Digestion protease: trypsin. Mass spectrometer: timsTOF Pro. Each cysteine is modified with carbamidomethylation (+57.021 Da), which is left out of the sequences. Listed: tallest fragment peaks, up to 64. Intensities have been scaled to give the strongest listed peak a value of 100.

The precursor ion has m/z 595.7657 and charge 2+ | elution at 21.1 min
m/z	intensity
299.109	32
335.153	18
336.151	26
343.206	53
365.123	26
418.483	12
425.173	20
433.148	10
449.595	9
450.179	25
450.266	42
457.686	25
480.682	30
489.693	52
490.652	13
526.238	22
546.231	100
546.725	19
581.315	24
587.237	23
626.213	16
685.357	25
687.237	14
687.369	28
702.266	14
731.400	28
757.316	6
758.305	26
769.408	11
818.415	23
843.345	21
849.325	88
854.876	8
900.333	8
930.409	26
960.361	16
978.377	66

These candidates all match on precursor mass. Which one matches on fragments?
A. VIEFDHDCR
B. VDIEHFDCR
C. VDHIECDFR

A; VIEFDHDCR. Matched b and y ions stand at 9 for A, 3 for B and 1 for C.

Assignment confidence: 99%
Peaks accounted for:
y8 2+ 546.231
y6 849.325
y7 978.377
y7 2+ 489.693
y7-H2O 2+ 480.682
y3 450.179
y4 587.237
y6 2+ 425.173
y2 335.153
y7-H2O 960.361
y5 702.266
y3-NH3 433.148